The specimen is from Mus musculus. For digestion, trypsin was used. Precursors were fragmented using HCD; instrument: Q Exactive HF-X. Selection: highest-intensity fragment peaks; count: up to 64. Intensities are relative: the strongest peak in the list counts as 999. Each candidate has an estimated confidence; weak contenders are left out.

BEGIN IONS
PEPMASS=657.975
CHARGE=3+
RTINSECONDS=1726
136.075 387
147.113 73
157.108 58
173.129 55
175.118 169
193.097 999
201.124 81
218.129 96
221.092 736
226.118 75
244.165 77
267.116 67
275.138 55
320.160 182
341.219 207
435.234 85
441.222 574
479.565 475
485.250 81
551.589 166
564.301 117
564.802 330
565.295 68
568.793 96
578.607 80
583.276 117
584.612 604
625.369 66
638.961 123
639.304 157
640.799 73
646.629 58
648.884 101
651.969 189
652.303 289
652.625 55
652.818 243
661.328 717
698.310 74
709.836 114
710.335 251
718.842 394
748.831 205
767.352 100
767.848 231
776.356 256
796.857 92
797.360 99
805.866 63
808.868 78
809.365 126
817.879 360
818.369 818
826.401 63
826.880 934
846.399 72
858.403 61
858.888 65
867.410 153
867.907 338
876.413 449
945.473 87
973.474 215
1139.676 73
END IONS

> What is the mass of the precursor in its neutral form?
1970.903 Da; that is (m/z − 1.00728) times 3.

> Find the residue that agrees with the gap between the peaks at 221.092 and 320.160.
The gap equals 99.068 and corresponds to valine (V), which has a residue mass of 99.068.

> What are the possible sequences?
{"GYVTDDGQGMGRGSRPYR": "99%"}

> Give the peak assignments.
136.075	Y immonium
157.108	y1-H2O+
173.129	internal VT-CO
175.118	y1+
193.097	a2+
201.124	internal VT
221.092	b2+
320.160	b3+
435.234	y3+
551.589	y15+++
568.793	y10++
584.612	y16+++
638.961	y17+++
651.969	parent-H2O+++
652.303	parent-NH3+++
652.818	y12-NH3++
661.328	y12++
709.836	y13-H2O++
710.335	y13-NH3++
718.842	y13++
767.352	y14-H2O++
767.848	y14-NH3++
776.356	y14++
808.868	b16-H2O++
809.365	b16-H2O++ iso1
818.369	y15-NH3++
826.880	y15++
867.410	y16-H2O++
867.907	y16-NH3++
876.413	y16++